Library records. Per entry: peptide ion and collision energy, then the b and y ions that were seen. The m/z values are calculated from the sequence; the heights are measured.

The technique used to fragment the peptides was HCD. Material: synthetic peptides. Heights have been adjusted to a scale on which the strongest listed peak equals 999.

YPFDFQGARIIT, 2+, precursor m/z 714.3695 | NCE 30
120.066 50 y1
233.150 70 y2
261.123 509 b2
346.234 10 y3
408.192 130 b3
453.264 20 y8++
502.335 110 y4
510.777 20 y9++
523.219 270 b4
541.756 290 b9++
584.311 110 y10++
598.298 350 b10++
630.393 649 y6
632.838 999 y11++
654.840 300 b11++
670.287 60 b5
758.452 410 y7
798.346 50 b6
855.367 10 b7
905.520 490 y8
1020.547 629 y9
1082.505 40 b9
1167.616 709 y10
1195.589 50 b10
1264.668 160 y11
1308.674 10 b11

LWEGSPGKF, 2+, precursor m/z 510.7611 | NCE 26
166.086 60 y1
294.181 20 y2
300.171 749 b2
351.203 10 y3
428.222 20 b8++
429.213 110 b3
448.255 260 y4
454.219 150 y8++
486.235 20 b4
535.287 50 y5
573.267 40 b5
592.309 350 y6
721.352 999 y7
727.341 20 b7
855.436 20 b8
907.431 150 y8

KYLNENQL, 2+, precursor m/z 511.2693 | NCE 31
132.102 999 y1
292.166 220 b2
381.693 220 b6++
405.250 639 b3
445.722 180 b7++
519.293 270 b4
648.335 390 b5
762.378 470 b6
890.437 509 b7

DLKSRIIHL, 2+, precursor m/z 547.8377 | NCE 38
132.102 280 y1
229.118 80 b2
269.161 999 y2
300.677 90 b5++
357.219 110 b6++
382.245 60 y3
433.782 280 y7++
482.290 350 b8++
490.324 130 y8++
495.329 70 y4
600.346 470 b5
651.430 100 y5
713.430 460 b6
738.462 849 y6
826.515 679 b7
866.557 689 y7
963.573 90 b8